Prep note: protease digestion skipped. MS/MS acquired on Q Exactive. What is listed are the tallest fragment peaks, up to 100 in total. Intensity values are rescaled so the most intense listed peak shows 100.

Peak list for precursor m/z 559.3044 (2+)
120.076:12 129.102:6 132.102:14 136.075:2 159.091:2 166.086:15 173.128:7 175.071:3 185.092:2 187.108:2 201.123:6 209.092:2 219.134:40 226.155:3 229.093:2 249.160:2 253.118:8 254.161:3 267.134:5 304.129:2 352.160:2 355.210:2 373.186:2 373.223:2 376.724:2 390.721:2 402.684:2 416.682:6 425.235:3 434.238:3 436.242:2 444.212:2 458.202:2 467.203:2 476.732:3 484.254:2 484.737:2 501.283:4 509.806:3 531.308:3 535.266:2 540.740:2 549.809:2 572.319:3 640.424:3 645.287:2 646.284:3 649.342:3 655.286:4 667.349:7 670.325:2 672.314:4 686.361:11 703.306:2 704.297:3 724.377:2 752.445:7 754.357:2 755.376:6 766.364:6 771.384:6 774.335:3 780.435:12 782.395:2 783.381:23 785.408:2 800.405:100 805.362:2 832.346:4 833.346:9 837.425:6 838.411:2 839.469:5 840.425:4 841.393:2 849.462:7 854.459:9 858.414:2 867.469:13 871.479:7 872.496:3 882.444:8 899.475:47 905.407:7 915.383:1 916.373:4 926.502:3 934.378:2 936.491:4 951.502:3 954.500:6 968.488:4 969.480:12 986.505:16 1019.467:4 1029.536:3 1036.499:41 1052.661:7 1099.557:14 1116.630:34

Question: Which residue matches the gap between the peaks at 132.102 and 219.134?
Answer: It works out to 87.032, which fits serine (S) (residue mass 87.032).

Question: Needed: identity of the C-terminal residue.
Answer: Leucine or isoleucine, written L/I.

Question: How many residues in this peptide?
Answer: A total of 10 residues.

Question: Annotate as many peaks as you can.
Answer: 132.10 = y1 +L | 219.13 = y2 +S | 226.16 = b2 +KP | 373.22 = b3 +F | 501.28 = b4 +Q | 572.32 = b5 +A | 686.36 = b6 +N | 800.41 = b7 +N | 899.48 = b8 +V | 986.51 = b9 +S | 201.12 = y2-H2O | 355.21 = b3-H2O | 484.25 = b4-NH3 | 782.40 = b7-H2O | 783.38 = b7-NH3 | 882.44 = b8-NH3 | 968.49 = b9-H2O | 969.48 = b9-NH3 | 871.48 = a8 | 187.11 = VS internal | 229.09 = NN internal | 373.19 = PFQ internal | 672.31 = PFQANN internal

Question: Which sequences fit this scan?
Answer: KPFQANNVSL - 0.99

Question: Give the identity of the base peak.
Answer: The ion b7 gives the peak at m/z 800.405; it corresponds to the first 7 residues (KPFQANN), charge 1+.

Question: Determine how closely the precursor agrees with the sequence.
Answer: The expected m/z is 559.3037, making the error +1.3 ppm.